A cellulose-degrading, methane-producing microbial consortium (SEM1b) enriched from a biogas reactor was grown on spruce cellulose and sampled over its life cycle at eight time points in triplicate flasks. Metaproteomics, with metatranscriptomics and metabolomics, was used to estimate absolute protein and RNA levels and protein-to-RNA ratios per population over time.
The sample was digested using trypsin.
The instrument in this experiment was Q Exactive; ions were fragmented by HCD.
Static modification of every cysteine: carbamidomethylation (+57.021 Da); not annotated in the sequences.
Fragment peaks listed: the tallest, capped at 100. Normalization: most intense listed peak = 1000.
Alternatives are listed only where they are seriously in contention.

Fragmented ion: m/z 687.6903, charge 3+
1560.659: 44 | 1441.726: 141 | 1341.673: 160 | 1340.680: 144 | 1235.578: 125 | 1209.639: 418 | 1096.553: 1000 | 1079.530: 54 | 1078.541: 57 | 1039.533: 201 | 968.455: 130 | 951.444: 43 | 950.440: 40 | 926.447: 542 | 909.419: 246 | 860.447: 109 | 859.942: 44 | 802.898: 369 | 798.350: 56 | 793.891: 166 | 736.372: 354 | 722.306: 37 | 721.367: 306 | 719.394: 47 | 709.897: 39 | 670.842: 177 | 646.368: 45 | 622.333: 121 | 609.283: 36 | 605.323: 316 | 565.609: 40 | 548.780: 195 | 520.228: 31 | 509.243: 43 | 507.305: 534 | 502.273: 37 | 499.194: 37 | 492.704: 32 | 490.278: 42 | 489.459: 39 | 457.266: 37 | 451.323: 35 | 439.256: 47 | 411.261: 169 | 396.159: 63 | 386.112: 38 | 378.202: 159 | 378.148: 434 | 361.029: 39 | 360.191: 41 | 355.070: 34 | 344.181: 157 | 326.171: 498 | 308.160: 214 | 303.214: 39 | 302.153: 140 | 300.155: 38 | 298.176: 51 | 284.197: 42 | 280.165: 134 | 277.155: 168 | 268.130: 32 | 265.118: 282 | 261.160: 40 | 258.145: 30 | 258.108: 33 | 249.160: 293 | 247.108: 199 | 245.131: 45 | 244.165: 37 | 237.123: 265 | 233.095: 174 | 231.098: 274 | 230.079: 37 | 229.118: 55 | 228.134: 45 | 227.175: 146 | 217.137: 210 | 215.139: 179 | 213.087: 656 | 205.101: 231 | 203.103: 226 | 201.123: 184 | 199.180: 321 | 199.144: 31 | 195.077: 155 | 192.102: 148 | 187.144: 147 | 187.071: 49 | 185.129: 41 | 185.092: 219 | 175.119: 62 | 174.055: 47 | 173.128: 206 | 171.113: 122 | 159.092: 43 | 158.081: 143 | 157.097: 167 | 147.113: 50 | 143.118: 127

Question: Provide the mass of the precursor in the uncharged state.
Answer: The value is 2060.049 Da, the product of (m/z − 1.00728) and 3.

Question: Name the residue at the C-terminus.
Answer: Lysine (K)

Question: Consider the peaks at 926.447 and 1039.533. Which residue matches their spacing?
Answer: gap=113.086; residue=leucine or isoleucine (L/I); residue mass=113.084

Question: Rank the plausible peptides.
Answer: ETLIYTMLGLW(+3.99)NDGFRK (90%)

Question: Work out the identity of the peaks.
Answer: 1096.553 y9; 213.087 b2-H2O; 926.447 y7; 507.305 y4; 326.171 b3-H2O; 378.148 int(YTM-H2O); 1209.639 y10; 802.898 y13++; 736.372 y6; 199.180 int(LI-CO); 605.323 y10++; 249.160 int(IY-CO); 265.118 int(YT); 231.098 b2; 237.123 int(YT-CO); 909.419 y7-NH3; 205.101 int(TM-CO); 203.103 a2; 217.137 int(ML-CO); 1039.533 y8; 247.108 int(YT-H2O); 548.780 y9++; 215.139 int(TL); 670.842 y11++; 233.095 int(TM); 277.155 int(IY); 793.891 y13-H2O++; 1341.673 y11 iso1; 378.202 int(IYT); 344.181 b3; 187.144 int(TL-CO); 227.175 int(LI); 1340.680 y11; 1441.726 y12; 302.153 int(MLG); 143.118 int(LG-CO); 171.113 int(LG); 622.333 y5; 396.159 int(YTM); 1078.541 y9-H2O; 1079.530 y9-NH3; 147.113 y1; 439.256 b4-H2O; 245.131 int(ML); 159.092 Imm-W; 509.243 int(IYTM); 284.197 int(LGL); 490.278 y4-NH3; 360.191 int(IYT-H2O); 303.214 y2; 230.079 int(ND); 457.266 b4

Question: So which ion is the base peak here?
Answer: You are looking at y9 at m/z 1096.553, which corresponds to the last 9 residues (GLWNDGFRK), charge 1+.

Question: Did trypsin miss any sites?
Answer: The peptide has 1, after R16.